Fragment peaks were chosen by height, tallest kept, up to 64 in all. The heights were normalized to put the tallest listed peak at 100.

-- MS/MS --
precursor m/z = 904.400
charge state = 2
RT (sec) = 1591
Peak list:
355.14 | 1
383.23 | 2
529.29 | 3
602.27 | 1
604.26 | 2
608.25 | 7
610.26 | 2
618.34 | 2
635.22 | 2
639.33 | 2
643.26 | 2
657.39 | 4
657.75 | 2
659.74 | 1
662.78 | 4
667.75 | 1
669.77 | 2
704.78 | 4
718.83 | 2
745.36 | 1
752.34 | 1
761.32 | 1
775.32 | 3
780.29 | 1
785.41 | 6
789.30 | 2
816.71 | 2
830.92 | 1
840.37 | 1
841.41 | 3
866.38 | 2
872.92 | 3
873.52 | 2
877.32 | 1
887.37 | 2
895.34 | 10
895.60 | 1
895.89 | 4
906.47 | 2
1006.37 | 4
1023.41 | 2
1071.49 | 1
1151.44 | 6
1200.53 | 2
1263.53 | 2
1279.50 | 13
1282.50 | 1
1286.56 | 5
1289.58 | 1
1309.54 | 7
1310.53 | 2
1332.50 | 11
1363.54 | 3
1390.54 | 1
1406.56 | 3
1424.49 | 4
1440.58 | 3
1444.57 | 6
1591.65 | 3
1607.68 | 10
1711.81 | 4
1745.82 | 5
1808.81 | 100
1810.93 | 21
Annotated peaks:
b4-H2O: 383.23
b5: 529.29
y6: 608.25
b6-H2O: 639.33
y8: 780.29
b7: 785.41
y9-H2O: 877.32
y9: 895.34
prec-NH3++: 895.89
y10-NH3: 1006.37
y11: 1151.44
b11: 1200.53
y12: 1279.50
y13-NH3: 1390.54
y15: 1607.68
Rank 1: SLSLQQQQDGDN(deam)GDSSK (prob. 0.80)

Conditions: The sample was sourced from Homo sapiens. Sample conditions: material: esophageal biopsy. Proteins were proteolysed with trypsin. Recorded on timsTOF Pro 2.